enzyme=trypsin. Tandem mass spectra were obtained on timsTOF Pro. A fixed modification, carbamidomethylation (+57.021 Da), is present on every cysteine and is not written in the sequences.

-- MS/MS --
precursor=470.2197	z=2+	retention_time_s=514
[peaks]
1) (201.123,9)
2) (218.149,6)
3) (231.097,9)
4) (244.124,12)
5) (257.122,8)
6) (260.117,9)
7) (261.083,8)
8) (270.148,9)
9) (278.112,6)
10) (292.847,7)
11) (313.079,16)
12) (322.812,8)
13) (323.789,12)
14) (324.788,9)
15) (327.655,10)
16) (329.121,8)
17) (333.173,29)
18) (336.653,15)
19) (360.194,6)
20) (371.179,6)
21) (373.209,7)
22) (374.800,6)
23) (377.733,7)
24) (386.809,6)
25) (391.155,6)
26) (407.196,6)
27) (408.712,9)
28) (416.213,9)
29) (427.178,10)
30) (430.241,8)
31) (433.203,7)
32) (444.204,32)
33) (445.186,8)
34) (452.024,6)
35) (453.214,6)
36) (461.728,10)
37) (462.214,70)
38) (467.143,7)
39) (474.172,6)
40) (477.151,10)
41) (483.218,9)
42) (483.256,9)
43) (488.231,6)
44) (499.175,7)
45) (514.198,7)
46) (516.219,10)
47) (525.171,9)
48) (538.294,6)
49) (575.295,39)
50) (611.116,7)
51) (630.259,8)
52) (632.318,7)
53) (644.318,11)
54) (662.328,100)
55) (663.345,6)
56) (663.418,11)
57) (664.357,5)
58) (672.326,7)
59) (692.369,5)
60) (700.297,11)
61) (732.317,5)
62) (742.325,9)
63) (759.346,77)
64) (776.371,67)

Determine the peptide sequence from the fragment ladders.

Neutral precursor mass: 938.425 Da, from m/z 470.2197 at charge 2+.

y fragments, read from the C-terminus, starting with one water and one proton (19.018):
y2 218.149: +199.131 = a mass that would fit A + K
y3 333.173: +115.024 = D
y4 462.214: +129.041 = E
y5 575.295: +113.081 = L/I
y6 662.328: +87.033 = S
y7 776.371: +114.043 = N
From the last y ion to the whole peptide (MH+): 163.06 = Y

Result: YNSLED[gap 199.131], incomplete where a mass is shown. Each L may be isoleucine.

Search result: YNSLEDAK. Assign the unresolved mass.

AK accounts for the 199.131 gap (calc. 199.132).
The peptide's calculated mass is 938.435 Da.

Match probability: 99%
Interpreted peaks:
- 201.123: y2-17
- 218.149: y2
- 261.083: b2-17
- 278.112: b2
- 333.173: y3
- 444.204: y4-18
- 445.186: y4-17
- 462.214: y4
- 575.295: y5
- 644.318: y6-18
- 662.328: y6
- 759.346: y7-17
- 776.371: y7